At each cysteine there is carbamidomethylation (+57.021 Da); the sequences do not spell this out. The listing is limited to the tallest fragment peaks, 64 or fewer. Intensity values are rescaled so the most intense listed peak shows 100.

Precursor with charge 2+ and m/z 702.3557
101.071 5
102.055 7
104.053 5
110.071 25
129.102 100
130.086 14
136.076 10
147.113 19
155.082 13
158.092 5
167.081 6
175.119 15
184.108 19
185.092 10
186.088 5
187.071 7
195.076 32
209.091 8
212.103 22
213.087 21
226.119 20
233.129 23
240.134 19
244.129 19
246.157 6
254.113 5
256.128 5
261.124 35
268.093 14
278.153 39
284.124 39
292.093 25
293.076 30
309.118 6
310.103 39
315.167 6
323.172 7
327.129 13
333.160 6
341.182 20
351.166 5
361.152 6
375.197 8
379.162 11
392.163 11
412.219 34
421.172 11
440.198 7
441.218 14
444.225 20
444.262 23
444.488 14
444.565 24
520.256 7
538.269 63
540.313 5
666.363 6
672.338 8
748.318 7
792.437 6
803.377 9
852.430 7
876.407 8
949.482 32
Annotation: y1-H2O 129.102, y4 538.269, b3-NH3 310.103, internal PGE 284.124, y2 278.153, y2-NH3 261.124, internal KPGE 412.219, y8 949.482, b2-NH3 195.076, b2 212.103, internal PDK 341.182, y1 147.113, a2 184.108, y1-NH3 130.086, y3 441.218, b3 327.129, internal PYM 392.163, imm Y 136.076, internal PGEKPY 672.338, y7 852.430, y4-H2O 520.256, imm E 102.055, y5 666.363, internal GEK 315.167, b3-H2O 309.118, imm M 104.053
Proposed peptides:
1. NPDKPGEKPYMK (0.99)
Precursor mass error: +3.8 ppm; Backbone bonds with an ion: 9 of 11; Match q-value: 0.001; Taxon: Clonorchis sinensis; Specificity: one end was not made by the enzyme

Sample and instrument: The study covers Rattus norvegicus and Clonorchis sinensis. Experimental condition: time: adult stage. Cleaved with trypsin. Mass spectrometer used: LTQ Orbitrap Elite.